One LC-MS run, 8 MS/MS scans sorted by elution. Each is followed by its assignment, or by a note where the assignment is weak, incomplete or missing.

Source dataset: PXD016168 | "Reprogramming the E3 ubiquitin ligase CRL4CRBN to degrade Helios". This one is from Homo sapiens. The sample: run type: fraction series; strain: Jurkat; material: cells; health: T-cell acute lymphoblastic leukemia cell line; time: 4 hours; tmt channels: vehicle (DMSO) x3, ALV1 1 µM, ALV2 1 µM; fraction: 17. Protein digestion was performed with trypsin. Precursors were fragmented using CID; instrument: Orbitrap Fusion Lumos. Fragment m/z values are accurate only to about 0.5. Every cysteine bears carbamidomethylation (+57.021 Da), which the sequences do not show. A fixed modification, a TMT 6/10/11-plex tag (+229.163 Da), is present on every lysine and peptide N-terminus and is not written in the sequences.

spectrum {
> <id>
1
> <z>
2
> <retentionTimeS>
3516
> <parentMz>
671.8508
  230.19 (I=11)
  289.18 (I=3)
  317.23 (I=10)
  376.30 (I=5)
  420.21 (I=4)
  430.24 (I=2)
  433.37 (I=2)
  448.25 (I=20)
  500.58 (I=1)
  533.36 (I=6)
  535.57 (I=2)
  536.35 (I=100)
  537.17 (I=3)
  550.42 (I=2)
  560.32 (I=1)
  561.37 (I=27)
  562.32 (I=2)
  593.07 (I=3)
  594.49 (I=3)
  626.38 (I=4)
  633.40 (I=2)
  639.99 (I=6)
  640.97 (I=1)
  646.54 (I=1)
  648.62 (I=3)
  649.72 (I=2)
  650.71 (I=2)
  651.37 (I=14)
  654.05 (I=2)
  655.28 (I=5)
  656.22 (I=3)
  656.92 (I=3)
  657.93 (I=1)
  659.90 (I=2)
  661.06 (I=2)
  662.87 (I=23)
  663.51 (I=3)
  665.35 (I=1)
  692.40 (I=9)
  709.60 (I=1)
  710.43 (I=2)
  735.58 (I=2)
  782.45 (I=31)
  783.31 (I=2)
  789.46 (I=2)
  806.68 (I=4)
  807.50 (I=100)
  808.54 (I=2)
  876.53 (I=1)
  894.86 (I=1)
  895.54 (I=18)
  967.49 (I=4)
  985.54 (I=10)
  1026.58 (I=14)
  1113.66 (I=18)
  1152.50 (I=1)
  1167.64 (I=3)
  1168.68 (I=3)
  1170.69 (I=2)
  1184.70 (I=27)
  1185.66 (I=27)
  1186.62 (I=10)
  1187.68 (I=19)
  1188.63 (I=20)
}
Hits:
  SMIMDCK	almost certain
Peak annotations: y1+ (376.30); y2+ (536.35); y3+ (651.37); y4+ (782.45); y5+ (895.54); y6+ (1026.58); b1+ (317.23); b2+ (448.25); b3+ (561.37); b4+ (692.40); b5+ (807.50); b6+ (967.49); b5-H2O+ (789.46); a1+ (289.18); a2+ (420.21); a3+ (533.36); p-H2O++ (662.87); y2+ iso1 (537.17); b3+ iso1 (562.32); y4+ iso1 (783.31); b5+ iso1 (808.54)

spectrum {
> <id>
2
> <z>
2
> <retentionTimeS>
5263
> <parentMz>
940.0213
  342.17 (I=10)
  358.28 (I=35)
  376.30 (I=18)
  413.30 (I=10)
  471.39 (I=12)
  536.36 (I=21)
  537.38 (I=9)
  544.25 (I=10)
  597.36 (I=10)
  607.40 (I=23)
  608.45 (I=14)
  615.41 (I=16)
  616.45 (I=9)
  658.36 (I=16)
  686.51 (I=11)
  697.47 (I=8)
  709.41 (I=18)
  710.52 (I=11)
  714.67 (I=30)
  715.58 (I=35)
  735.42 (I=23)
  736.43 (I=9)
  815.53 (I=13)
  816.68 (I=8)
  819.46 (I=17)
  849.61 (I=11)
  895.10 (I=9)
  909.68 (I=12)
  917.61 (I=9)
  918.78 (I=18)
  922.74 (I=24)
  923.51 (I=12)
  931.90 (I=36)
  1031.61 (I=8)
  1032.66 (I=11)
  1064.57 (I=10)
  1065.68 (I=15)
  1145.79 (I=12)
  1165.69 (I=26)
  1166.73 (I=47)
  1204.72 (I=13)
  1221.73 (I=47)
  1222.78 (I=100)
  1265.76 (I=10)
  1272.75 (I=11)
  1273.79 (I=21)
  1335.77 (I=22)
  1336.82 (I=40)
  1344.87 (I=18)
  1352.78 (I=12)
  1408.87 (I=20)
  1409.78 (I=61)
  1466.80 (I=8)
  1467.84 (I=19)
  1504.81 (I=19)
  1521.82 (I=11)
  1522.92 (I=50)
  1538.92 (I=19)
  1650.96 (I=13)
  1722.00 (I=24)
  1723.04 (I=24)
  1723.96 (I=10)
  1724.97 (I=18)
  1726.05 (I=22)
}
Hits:
  QIGSVTESLQACK	about even
  QIGSVTESIQACK	less likely
Peak annotations (best match): y1+ (376.30); y2+ (536.36); y3+ (607.40); y4+ (735.42); y7+ (1064.57); y8+ (1165.69); y11+ (1408.87); y12+ (1521.82); b1+ (358.28); b2+ (471.39); b4+ (615.41); b6+ (815.53); b8+ (1031.61); b10+ (1272.75); y6-H2O+ (917.61); y12-NH3+ (1504.81); b4-H2O+ (597.36); b5-NH3+ (697.47); a5+ (686.51); p-NH3++ (931.90); y2+ iso1 (537.38); y4+ iso1 (736.43); b6+ iso1 (816.68)

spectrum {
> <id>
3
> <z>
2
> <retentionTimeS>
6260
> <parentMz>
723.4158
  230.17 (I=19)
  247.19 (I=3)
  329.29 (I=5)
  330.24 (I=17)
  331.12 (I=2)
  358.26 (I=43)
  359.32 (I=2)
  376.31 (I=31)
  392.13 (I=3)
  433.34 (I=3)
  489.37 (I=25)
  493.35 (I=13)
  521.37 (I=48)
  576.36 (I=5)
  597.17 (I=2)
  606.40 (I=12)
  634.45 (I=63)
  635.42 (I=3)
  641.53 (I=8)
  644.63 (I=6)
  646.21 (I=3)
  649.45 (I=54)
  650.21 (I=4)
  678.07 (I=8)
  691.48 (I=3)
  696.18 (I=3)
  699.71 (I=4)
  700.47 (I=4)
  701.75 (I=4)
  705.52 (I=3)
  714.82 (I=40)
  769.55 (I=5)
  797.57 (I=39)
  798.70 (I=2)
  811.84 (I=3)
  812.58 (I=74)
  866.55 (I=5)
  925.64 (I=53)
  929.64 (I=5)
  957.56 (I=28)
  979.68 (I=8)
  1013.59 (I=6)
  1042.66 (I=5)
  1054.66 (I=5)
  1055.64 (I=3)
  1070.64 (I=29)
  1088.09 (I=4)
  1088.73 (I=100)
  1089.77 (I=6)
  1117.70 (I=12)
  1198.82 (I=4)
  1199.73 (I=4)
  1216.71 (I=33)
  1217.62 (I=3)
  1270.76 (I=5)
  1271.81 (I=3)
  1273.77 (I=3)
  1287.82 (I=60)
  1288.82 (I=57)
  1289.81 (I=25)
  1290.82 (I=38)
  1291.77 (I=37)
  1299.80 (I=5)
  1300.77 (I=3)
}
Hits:
  QYLYCLK	almost certain
Peak annotations: y1+ (376.31); y2+ (489.37); y3+ (649.45); y4+ (812.58); y5+ (925.64); y6+ (1088.73); b1+ (358.26); b2+ (521.37); b3+ (634.45); b4+ (797.57); b5+ (957.56); b6+ (1070.64); a1+ (330.24); a2+ (493.35); a3+ (606.40); a4+ (769.55); a5+ (929.64); a6+ (1042.66); p-H2O++ (714.82); b3+ iso1 (635.42); b4+ iso1 (798.70); y6+ iso1 (1089.77)

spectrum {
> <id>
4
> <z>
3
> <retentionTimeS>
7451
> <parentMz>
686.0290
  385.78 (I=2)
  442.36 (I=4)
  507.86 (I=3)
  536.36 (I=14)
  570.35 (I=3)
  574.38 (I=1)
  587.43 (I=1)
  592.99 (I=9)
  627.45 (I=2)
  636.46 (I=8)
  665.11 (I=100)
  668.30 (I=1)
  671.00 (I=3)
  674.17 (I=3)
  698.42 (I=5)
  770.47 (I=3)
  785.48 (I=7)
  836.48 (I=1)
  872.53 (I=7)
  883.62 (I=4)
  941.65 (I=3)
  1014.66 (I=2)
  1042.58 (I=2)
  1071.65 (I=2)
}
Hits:
  TENPVIMGLSSQN[Ammonia-loss]GQLR	about even
  TENPVIMGLSSQ[Ammonia-loss]NGQLR	less likely
  TENPVIMGLSSQNGQ[Ammonia-loss]LR	less likely
Peak annotations (best match): y5+ (570.35); y6+ (698.42); y7+ (785.48); y8+ (872.53); y10+ (1042.58); b3+ (574.38); b5+ (770.47); b6+ (883.62); b7+ (1014.66); b7++ (507.86); b8+ (1071.65); b8++ (536.36); b9++ (592.99); b10++ (636.46); b16++ (941.65); b10-H2O++ (627.45); b11-H2O++ (671.00)

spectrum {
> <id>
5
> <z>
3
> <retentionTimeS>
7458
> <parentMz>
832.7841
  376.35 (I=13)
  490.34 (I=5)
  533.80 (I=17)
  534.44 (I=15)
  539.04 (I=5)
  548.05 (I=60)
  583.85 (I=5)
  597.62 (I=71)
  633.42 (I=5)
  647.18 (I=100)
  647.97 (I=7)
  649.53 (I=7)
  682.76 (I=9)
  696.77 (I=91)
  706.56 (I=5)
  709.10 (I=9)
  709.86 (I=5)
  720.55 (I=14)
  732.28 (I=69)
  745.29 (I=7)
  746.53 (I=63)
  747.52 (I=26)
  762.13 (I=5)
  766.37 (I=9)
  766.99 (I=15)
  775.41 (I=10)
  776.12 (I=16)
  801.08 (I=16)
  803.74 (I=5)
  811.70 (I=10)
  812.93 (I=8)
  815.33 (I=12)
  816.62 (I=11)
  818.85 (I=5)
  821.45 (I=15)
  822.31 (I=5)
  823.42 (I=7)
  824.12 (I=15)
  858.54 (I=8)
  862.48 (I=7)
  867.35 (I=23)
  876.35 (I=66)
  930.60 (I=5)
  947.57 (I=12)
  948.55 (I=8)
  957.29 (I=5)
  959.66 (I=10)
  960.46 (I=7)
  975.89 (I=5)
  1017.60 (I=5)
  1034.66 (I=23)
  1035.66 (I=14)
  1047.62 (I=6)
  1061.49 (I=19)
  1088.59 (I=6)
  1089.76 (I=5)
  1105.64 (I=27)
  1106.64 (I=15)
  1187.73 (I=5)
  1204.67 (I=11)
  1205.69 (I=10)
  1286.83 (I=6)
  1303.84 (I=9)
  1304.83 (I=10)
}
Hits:
  FLGPED[Dehydrated]SHVVVASNSPCLK	about even
  FLGPEDS[Dehydrated]HVVVASNSPCLK	less likely
Peak annotations (best match): y1+ (376.35); y3+ (649.53); y4+ (746.53); y6+ (947.57); y7+ (1034.66); y8+ (1105.64); y9+ (1204.67); y10+ (1303.84); y14++ (862.48); b2+ (490.34); b8++ (548.05); b9++ (597.62); b10++ (647.18); b11++ (696.77); b12++ (732.28); b13++ (775.41); b15++ (876.35); b18++ (1061.49); y6-NH3+ (930.60); y7-NH3+ (1017.60); y8-NH3+ (1088.59); y9-NH3+ (1187.73); y10-NH3+ (1286.83); y4+ iso1 (747.52); y6+ iso1 (948.55); y7+ iso1 (1035.66); y8-NH3+ iso1 (1089.76); y8+ iso1 (1106.64); y9+ iso1 (1205.69)

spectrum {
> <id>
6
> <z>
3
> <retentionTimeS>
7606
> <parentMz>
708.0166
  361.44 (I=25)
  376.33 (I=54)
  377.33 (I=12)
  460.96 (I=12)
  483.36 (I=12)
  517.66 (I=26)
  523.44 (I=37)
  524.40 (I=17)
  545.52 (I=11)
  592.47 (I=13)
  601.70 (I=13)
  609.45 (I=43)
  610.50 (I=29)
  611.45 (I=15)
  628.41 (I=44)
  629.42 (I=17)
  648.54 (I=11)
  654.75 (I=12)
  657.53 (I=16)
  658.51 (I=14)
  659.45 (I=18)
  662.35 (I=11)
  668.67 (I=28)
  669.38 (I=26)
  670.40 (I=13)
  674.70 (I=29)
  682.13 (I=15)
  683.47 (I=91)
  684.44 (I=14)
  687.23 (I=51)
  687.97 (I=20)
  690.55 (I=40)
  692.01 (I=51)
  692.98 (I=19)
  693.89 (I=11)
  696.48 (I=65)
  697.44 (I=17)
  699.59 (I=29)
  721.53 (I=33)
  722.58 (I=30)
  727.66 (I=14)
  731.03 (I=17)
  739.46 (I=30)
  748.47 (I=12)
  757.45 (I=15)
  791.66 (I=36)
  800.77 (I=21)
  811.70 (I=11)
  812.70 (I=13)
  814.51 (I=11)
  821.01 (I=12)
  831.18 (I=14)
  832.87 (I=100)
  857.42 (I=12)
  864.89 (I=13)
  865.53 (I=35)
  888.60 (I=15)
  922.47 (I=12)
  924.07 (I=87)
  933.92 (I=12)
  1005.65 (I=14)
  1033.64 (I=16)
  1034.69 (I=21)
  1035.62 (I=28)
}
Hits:
  MQ[Deamidated]SACLLSDM[Oxidation]ESFK	about even
  MQSACLLSDM[Oxidation]ESFK as its M+1 isotope	less likely
Peak annotations (best match): y1+ (376.33); y2+ (523.44); y3+ (610.50); y4+ (739.46); b7+ (1034.69); y4-H2O+ (721.53); b10-H2O++ (683.47); b12-H2O++ (791.66); y3-H2O+ or y8-H2O++ (592.47); y1+ iso1 (377.33); y2+ iso1 (524.40); y3+ iso1 (611.45)

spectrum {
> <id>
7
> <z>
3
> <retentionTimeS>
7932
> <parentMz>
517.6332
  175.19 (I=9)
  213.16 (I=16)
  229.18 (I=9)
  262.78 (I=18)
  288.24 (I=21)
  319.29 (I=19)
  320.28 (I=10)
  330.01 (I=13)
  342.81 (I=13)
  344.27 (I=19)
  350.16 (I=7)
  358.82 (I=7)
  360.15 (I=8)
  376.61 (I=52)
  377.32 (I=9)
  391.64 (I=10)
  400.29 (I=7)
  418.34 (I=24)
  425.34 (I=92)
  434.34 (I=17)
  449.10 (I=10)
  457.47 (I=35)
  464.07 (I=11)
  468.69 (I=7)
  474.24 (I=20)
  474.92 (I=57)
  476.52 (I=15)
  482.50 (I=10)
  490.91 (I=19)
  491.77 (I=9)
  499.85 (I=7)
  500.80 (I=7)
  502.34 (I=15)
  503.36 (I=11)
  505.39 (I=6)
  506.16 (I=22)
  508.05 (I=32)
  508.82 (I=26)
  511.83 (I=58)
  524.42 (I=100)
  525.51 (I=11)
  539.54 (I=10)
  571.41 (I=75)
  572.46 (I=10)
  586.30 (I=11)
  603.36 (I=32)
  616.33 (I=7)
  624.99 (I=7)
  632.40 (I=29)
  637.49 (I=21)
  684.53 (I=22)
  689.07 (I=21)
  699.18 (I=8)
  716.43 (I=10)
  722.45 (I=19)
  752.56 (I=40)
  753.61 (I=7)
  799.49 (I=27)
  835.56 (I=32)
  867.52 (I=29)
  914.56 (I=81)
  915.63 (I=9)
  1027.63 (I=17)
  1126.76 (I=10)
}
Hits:
  NLNLDDIVHIR	almost certain
Peak annotations: y1+ (175.19); y2+ (288.24); y3+ (425.34); y4+ (524.42); y4++ (262.78); y5+ (637.49); y5++ (319.29); y6+ (752.56); y6++ (376.61); y7+ (867.52); y7++ (434.34); y8++ (490.91); b1+ (344.27); b3+ (571.41); b4+ (684.53); b5+ (799.49); b5++ (400.29); b6+ (914.56); b7+ (1027.63); b8+ (1126.76); b9++ (632.40); b10++ (689.07); b7-H2O++ (505.39); y3++ or y5+++ (213.16); b2+ or b6++ (457.47); p-H2O+++ (511.83); y4+ iso1 (525.51); b3+ iso1 (572.46); y6+ iso1 (753.61); b6+ iso1 (915.63)

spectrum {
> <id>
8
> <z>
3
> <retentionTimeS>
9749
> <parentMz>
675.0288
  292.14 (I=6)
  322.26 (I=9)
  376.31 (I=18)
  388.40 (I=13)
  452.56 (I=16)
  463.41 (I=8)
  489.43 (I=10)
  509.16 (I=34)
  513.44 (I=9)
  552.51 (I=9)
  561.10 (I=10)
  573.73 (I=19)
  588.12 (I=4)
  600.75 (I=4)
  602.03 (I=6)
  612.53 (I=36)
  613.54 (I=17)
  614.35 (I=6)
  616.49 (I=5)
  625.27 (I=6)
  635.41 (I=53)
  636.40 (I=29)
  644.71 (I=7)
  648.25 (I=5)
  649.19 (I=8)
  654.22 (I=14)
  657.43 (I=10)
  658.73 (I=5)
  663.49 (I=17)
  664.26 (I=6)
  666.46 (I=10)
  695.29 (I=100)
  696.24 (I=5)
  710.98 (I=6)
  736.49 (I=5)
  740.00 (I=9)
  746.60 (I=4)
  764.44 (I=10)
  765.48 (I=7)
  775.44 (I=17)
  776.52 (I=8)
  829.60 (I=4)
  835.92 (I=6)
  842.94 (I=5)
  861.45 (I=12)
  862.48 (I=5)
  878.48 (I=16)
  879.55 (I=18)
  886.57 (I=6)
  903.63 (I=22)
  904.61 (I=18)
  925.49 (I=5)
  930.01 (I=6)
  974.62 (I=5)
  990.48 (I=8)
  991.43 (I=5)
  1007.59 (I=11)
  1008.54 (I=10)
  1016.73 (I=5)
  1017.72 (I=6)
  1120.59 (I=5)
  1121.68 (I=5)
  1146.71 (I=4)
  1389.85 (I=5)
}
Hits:
  GLIVYQLENQ[Deamidated]PSEFR	highly likely
  GLIVYQLEN[Deamidated]QPSEFR	less likely
Peak annotations (best match): y2+ (322.26); y5+ (635.41); y6+ (764.44); y7+ (878.48); y8+ (1007.59); y9+ (1120.59); y9++ (561.10); b3+ (513.44); b4+ (612.53); b5+ (775.44); b5++ (388.40); b6+ (903.63); b6++ (452.56); b7+ (1016.73); b7++ (509.16); b8++ (573.73); b10++ (695.29); y7-NH3+ (861.45); y8-NH3+ (990.48); b6-NH3+ (886.57); b4+ iso1 (613.54); b5+ iso1 (776.52); y7-NH3+ iso1 (862.48); y8-NH3+ iso1 (991.43)